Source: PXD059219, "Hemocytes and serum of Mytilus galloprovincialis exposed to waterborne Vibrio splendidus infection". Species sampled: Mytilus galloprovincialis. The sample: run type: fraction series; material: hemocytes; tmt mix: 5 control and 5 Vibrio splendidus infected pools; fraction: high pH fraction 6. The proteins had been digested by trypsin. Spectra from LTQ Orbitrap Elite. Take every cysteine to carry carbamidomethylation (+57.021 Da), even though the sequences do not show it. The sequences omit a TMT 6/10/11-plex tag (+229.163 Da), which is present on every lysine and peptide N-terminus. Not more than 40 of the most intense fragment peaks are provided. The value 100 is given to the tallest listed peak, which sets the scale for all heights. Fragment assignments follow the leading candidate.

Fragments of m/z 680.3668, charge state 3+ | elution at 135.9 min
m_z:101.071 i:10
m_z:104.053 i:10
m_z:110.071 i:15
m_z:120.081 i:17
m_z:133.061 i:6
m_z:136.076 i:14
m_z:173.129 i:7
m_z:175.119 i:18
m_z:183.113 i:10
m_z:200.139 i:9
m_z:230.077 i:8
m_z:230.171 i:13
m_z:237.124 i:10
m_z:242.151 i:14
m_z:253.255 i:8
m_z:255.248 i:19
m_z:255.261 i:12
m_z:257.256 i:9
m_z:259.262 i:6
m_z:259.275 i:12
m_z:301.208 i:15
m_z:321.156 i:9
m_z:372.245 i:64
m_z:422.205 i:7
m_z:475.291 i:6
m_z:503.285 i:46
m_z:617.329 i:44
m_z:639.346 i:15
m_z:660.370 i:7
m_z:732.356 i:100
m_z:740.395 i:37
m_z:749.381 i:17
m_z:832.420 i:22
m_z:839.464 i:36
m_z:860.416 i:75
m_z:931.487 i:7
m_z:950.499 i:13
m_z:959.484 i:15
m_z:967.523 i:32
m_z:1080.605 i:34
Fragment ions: y(1) +R = 175.119; y(5) = 639.346; y(6) +T = 740.395; y(7) +V = 839.464; y(8) +Q = 967.523; y(9) +L = 1080.605; b(1) +A = 301.208; b(2) +A = 372.245; b(3) +M = 503.285; b(4) +N = 617.329; b(5) +D = 732.356; b(6) +Q = 860.416; b(7) +V = 959.484; y(2)-17 = 321.156; y(3)-17 = 422.205; y(8)-17 = 950.499; a(3) = 475.291; a(6) = 832.420; a(7) = 931.487; ND internal = 230.077; LQ internal = 242.151; imm(Q) = 101.071; imm(M) = 104.053; imm(Y) = 136.076; intact tag = 230.171
Peptide candidates:
* AAMNDQVLQVTSLTYR 0.99
Mods: only the fixed ones
Monoisotopic mass: 2038.0720 Da
Mass error: +3.2 ppm
Intensity explained: 80%
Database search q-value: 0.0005
Protein match: Cystatin domain-containing protein (MGAL_10B032146, A0A8B6CUI6)
Location: 36-51
Organism: Mytilus galloprovincialis
Residues the ladder does not order: S12-Y15